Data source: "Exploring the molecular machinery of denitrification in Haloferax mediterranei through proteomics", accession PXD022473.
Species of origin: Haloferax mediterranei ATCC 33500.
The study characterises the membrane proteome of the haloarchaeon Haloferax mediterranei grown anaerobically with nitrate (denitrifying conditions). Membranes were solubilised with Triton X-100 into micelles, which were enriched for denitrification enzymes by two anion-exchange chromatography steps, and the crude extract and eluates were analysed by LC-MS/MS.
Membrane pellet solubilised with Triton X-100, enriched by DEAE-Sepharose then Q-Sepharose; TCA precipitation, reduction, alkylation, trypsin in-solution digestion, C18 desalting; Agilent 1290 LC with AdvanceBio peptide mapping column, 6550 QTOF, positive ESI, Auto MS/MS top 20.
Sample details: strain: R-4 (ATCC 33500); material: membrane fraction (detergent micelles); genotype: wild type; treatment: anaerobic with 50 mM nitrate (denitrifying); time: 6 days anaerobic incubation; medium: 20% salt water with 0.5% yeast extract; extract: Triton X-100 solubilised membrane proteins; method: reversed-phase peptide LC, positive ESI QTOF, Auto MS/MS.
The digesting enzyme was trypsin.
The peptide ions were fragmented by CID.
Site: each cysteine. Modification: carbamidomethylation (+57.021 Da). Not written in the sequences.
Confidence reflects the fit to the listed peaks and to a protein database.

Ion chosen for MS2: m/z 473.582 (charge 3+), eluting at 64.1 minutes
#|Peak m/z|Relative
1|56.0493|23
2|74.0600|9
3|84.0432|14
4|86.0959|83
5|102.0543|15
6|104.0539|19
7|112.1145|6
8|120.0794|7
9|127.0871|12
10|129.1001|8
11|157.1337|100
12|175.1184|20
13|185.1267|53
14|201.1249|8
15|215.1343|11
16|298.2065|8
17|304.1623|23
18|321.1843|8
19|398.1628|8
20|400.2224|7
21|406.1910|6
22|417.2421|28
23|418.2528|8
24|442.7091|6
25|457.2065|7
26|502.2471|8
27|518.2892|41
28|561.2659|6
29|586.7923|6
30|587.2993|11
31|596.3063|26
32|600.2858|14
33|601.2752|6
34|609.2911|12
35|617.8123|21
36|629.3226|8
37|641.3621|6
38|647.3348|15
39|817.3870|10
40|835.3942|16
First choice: AIIDK[+43.0058]GMETLER
P(correct): 0.80
Measured neutral mass: 1417.724 Da
Annotated peaks: 74.06 (imm(T)), 84.04 (imm(E-H2O)), 86.10 (imm(L/I)), 102.05 (imm(E)), 104.05 (imm(M)), 157.13 (a2), 175.12 (y1), 185.13 (b2), 304.16 (y2), 321.18 (b6++), 400.22 (y3-NH3), 417.24 (y3), 442.71 (b8-NH3++), 518.29 (y4), 561.27 (y9++), 609.29 (y10-NH3++), 617.81 (y10++), 629.32 (y5-H2O), 641.36 (b6), 647.33 (y5), 817.39 (y7-H2O), 835.39 (y7)